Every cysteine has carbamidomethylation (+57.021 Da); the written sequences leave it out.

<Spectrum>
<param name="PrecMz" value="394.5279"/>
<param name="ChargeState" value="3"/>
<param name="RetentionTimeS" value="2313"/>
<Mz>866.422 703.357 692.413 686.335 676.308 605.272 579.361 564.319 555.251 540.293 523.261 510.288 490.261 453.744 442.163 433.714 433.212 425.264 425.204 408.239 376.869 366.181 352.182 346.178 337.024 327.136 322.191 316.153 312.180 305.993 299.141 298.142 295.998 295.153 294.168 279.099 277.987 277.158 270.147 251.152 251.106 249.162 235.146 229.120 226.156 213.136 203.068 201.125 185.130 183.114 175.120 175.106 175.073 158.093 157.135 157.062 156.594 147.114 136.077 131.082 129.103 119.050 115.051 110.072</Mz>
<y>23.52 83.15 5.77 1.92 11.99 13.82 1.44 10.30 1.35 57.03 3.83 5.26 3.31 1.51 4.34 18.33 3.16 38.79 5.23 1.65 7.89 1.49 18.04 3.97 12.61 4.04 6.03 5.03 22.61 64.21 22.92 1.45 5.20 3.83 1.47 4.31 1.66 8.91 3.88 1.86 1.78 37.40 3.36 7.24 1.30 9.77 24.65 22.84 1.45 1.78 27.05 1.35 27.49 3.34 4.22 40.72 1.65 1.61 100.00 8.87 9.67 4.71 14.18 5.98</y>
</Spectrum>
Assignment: SDLYYDIHR (0.99)
Modifications: none | Elemental formula: C53H76N14O17 | Monoisotopic mass: 1180.5513 Da | Matched intensity: 71% | Observed mass: 1180.562 Da
Ion assignments:
136.077,Imm-Y
703.357,y5
540.293,y4
425.264,y3
249.162,int. LY-CO
175.073,a2
175.120,y1
203.068,b2
866.422,y6
299.141,int. YY-CO
201.125,int. DL-CO
312.180,y2
433.714,y6++
352.182,y5++
213.136,y3++
277.158,int. LY
229.120,int. DL
110.072,Imm-H
425.204,y6-NH3++
316.153,b3
442.163,int. YYD
279.099,int. YD
327.136,int. YY
295.153,y2-NH3
523.261,y4-NH3
158.093,y1-NH3
490.261,y7++
686.335,y5-NH3
251.152,int. IH
251.106,int. YD-CO
156.594,y2++
408.239,y3-NH3
366.181,int. DIH
294.168,y2-H2O
298.142,b3-H2O
555.251,int. DLYY

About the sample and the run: Organism of origin: Homo sapiens. The fragmentation method was HCD.